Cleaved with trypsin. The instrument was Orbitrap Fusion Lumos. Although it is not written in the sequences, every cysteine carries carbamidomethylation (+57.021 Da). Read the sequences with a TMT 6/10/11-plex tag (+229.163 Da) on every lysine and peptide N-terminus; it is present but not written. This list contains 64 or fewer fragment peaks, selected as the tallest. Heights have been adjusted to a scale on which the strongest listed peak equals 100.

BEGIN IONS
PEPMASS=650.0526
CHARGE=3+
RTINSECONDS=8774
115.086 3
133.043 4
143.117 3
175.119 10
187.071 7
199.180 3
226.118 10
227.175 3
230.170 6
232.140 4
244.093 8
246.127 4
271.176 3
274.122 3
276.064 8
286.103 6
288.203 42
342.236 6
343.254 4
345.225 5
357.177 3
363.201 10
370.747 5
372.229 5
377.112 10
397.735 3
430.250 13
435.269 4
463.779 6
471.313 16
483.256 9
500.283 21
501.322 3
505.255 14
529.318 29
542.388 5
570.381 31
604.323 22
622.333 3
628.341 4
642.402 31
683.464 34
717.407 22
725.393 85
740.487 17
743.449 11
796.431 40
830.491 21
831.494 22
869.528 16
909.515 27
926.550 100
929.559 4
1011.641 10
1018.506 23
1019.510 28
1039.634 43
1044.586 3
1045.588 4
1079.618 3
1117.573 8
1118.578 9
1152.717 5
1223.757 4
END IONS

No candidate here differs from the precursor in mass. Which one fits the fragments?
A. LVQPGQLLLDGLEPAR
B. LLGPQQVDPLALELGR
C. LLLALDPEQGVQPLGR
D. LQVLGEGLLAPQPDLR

Choice D (LQVLGEGLLAPQPDLR).

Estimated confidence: 99%
What each peak is: y1 175.12, internal-GE 187.07, internal-LL-CO 199.18, internal-PQ 226.12, internal-LL 227.18, intact tag 230.17, internal-GEG 244.09, y2-NH3 271.18, y2 288.20, b1 343.25, internal-LGEG 357.18, y6²⁺ 363.20, b2 471.31, y4-NH3 483.26, y4 500.28, a3 542.39, b3 570.38, y5 628.34, b4 683.46, y6 725.39, b5 740.49, y7 796.43, b6 869.53, y8 909.52, b7 926.55, a8 1011.64, b8 1039.63, y10 1079.62, b9 1152.72, b10 1223.76
Further peaks fit a co-eluting peptide: AEVITCDVLLVCIGR [z=3] - y2 232.14, y3 345.23, b2 430.25, y4 505.26, b3 529.32, y5 604.32, b4 642.40, y6 717.41, b5 743.45, y7 830.49, y8 929.56, b7 1018.51, y9 1044.59, b8 1117.57